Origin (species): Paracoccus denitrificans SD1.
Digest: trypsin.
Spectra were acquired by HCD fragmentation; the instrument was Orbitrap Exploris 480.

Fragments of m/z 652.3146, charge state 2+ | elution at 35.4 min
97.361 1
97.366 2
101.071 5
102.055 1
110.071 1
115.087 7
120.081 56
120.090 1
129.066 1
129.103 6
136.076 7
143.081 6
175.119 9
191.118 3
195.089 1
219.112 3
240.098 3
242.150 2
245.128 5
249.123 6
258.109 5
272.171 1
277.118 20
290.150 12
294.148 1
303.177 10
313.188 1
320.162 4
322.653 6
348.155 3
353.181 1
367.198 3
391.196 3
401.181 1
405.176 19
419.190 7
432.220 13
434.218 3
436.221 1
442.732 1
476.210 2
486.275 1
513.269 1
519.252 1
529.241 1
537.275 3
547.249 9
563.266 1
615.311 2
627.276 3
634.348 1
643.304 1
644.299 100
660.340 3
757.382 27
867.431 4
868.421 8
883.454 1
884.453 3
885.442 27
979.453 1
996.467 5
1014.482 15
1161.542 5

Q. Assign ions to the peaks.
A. Imm-Q 101.071 | Imm-E 102.055 | a2 115.087 | Imm-F 120.081 | b2 143.081 | y1 175.119 | internal AF-CO 191.118 | internal AF 219.112 | internal EQ-H2O 240.098 | internal QL 242.150 | internal FE-CO 249.123 | internal EQ 258.109 | internal FE 277.118 | b3 290.150 | y2 303.177 | y5++ 322.653 | internal AFE 348.155 | a4 391.196 | b4-H2O 401.181 | internal FEQ 405.176 | b4 419.190 | y3 432.220 | y7-H2O++ 434.218 | internal AFEQ 476.210 | a5 519.252 | b5-H2O 529.241 | b5 547.249 | y5-NH3 627.276 | y5 644.299 | b6 660.340 | b7 757.382 | y7-H2O 867.431 | y7-NH3 868.421 | y7 885.442 | y8-H2O 996.467 | y8 1014.482 | y9 1161.542

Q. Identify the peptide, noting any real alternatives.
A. AAFEQLPDEQR (99%)

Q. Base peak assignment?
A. The peak at m/z 644.299 is assigned to y5, which represents the last 5 residues (PDEQR), charge 1+.

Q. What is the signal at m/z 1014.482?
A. m/z 1014.482 is identified as y8, representing the last 8 residues (EQLPDEQR), charge 1+.